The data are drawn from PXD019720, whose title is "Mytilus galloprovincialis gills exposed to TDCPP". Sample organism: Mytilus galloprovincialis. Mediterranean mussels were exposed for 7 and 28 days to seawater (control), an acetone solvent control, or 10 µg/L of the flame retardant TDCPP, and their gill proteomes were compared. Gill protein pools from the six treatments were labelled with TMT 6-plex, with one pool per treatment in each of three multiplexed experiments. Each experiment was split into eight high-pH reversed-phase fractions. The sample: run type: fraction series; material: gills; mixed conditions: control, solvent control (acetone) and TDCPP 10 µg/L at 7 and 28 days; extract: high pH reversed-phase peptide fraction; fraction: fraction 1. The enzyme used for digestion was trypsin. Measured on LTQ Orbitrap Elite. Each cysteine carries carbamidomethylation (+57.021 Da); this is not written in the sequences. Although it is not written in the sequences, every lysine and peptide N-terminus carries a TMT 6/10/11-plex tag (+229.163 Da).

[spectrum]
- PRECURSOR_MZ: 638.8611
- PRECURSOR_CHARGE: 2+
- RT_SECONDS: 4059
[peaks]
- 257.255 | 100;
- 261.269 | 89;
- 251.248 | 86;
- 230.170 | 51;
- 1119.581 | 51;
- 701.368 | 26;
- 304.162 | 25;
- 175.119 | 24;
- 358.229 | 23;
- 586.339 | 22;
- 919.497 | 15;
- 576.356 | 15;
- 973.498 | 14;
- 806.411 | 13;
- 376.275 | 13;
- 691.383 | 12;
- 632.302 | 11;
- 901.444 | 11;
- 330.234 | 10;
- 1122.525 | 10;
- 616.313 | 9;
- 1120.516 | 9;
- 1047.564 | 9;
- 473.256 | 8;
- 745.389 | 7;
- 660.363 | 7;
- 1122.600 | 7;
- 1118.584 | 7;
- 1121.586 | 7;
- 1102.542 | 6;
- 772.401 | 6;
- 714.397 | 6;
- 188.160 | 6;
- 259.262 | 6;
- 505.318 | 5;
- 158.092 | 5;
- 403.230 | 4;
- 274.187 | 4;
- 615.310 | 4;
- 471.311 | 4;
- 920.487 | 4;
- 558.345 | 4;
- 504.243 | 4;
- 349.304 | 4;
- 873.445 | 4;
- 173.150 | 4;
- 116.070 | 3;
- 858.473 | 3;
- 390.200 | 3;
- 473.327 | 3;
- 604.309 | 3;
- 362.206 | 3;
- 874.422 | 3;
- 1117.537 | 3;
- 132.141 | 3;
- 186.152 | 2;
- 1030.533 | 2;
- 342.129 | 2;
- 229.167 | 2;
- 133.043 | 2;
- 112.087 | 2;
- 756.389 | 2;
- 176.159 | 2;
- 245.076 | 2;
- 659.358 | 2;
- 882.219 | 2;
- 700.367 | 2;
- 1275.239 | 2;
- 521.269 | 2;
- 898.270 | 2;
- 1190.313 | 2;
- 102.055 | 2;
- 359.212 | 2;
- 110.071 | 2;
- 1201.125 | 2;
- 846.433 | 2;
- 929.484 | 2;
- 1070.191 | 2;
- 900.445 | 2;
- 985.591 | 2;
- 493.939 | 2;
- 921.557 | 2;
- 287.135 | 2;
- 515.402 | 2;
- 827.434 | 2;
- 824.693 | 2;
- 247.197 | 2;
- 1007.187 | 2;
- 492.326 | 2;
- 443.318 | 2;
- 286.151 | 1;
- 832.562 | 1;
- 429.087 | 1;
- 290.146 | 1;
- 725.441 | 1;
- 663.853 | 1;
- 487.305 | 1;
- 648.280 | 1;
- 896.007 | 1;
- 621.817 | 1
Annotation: 376.275: y1; 505.318: y2; 576.356: y3; 691.383: y4; 806.411: y5; 919.497: y6; 358.229: b1; 471.311: b2; 586.339: b3; 701.368: b4; 772.401: b5; 901.444: b6; 487.305: y2-H2O; 330.234: a1; 443.318: a2; 558.345: a3; 102.055: immonium E; 230.170: tag ion
Best candidate: QLDDAEK
Probability: 0.99
Mass error: +0.0 ppm
Matched intensity: 27%
Protein match: Laminin, gamma 1 (MGAL_10B079776, A0A8B6GPC6)
Measured neutral mass: 1275.708 Da